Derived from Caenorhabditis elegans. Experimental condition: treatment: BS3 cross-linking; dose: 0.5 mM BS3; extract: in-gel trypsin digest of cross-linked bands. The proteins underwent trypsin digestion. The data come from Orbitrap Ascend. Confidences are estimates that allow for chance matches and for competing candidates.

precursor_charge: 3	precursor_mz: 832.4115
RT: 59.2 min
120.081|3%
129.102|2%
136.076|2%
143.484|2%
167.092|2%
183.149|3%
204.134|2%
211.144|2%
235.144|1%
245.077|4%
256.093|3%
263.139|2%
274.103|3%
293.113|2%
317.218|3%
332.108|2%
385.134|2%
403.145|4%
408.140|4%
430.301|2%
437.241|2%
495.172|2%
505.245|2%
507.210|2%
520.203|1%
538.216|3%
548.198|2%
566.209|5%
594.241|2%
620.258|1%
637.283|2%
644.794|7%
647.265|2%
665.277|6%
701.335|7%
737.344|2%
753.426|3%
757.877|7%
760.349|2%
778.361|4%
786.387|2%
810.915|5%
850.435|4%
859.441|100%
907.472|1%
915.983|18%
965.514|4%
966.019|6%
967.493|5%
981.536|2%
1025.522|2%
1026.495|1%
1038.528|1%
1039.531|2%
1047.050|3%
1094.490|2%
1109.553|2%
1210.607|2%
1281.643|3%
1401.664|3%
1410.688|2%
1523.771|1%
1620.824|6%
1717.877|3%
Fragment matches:
y2 +GK	204.134
y3 +I	317.218
y4 +L	430.301
y6 +EH[Carbamidomethyl]	753.426
y8 +LD	981.536
y10 +ND	1210.607
y11 +A	1281.643
y12 +E	1410.688
y13 +L	1523.771
y14 +P	1620.824
y14^2+	810.915
y15 +P	1717.877
y15^2+	859.441
y16^2+ +L	915.983
y17^2+ +V	965.514
y18^2+ +Y	1047.050
b3 +ASD	274.103
b4 +E	403.145
b5 +Y	566.209
b6 +V	665.277
b7 +L	778.361
y1-H2O	129.102
y7-H2O	850.435
y16-NH3^2+	907.472
y18-NH3^2+	1038.528
b3-H2O	256.093
b4-H2O	385.134
b5-H2O	548.198
b6-H2O	647.265
b7-H2O	760.349
a5	538.216
a6	637.283
LP-CO internal	183.149
LP internal	211.144
YV-CO internal	235.144
DE internal	245.077
YV internal	263.139
EY internal	293.113
SDE internal	332.108
DEY internal	408.140
PPLE internal	437.241
SDEY internal	495.172
DEYV internal	507.210
Imm-Y	136.076
y17^2+ isotope	966.019
Proposed sequence: ASDEYVLPPLEANDLDEH[Carbamidomethyl]LIGK [uncertain, 55%] or ASDEYVLPPLEANDLDE[Carbamidomethyl]HLIGK [outside chance, 20%] or anything else [outside chance, 25%]
Localization is not certain.